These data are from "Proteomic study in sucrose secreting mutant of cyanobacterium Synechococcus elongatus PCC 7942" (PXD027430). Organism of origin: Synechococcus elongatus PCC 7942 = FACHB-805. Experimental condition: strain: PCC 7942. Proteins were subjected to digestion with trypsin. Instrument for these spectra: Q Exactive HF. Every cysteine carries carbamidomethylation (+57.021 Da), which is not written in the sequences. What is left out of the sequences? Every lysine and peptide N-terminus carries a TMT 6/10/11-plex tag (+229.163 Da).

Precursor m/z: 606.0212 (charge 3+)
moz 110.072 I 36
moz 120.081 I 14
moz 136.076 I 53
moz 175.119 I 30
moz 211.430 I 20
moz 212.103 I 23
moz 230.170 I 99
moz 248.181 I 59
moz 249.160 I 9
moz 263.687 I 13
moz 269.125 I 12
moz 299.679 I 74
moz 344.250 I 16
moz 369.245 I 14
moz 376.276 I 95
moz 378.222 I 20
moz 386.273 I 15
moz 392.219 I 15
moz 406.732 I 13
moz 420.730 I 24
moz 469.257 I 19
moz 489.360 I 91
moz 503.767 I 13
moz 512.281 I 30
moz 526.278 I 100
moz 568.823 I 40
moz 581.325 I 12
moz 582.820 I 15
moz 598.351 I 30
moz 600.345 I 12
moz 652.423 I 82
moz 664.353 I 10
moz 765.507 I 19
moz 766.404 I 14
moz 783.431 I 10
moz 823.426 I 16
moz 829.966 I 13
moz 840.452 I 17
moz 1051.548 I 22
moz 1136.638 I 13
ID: RPDGQGPNIYLK (prob. 0.99)
Modifications: only the fixed ones
Chemical formula: C76[13C]8H136N20[15N]2O22
Theoretical neutral mass: 1815.0409 Da
Bonds covered: 9 of 11
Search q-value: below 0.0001
Species: Synechococcus elongatus
Identified fragments:
ion	m/z
y1	376.276
y2	489.360
y3	652.423
y4	765.507
b1	386.273
b3	598.351
b3++	299.679
b5	783.431
b5++	392.219
b6	840.452
b6++	420.730
b7++	469.257
b8	1051.548
b8++	526.278
b9++	582.820
b10++	664.353
b3-NH3	581.325
b5-NH3	766.404
b6-NH3	823.426
precursor-NH3+++	600.345
PN internal	212.103
GPN internal	269.125
imm(Y)	136.076
whole tag	230.170